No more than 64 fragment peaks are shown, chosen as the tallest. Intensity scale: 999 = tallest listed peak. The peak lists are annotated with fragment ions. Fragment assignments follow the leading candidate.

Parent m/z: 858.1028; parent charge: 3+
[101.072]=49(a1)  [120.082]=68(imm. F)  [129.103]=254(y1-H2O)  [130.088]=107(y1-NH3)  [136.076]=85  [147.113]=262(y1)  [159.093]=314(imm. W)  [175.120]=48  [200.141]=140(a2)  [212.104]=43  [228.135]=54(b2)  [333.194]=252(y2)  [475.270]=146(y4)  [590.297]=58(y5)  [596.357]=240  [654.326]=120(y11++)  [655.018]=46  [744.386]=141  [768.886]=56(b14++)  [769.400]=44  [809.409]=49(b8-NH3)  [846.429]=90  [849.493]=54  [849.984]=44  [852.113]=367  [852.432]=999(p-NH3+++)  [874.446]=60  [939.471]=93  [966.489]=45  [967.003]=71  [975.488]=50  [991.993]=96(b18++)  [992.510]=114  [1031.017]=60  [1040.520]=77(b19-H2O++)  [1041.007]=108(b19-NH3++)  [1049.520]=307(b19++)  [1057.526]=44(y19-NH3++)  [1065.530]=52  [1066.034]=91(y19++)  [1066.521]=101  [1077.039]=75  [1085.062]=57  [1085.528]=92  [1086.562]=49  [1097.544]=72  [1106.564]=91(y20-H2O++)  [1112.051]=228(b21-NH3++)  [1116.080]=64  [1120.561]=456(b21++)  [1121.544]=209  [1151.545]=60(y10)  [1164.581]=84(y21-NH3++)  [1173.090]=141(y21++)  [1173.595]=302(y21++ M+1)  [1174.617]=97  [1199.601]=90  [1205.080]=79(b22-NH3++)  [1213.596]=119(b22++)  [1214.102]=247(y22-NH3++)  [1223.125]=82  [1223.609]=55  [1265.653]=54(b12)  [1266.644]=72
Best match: QVDVAAIERPADRDLFADDAAWK (strong)
Calculated mass: 2571.2718 Da
Mass error: +5.8 ppm
Matched intensity: 66%
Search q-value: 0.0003
Protein: Universal stress protein (C3Y92_10965, A0A4P6HL61)
Protein positions: 34-56
Precursor neutral mass: 2571.287 Da

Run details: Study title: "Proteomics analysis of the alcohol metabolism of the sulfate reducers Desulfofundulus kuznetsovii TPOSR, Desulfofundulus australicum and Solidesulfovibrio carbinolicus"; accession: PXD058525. Sample conditions: material: cells; genotype: wild type; treatment: electron donor: methanol; dose: 20 mM; medium: sulfate basal medium with cobalt and vitamin B12; time: mid-exponential phase. The digestion used trypsin. Instrument = Orbitrap Exploris 480; fragmentation = HCD.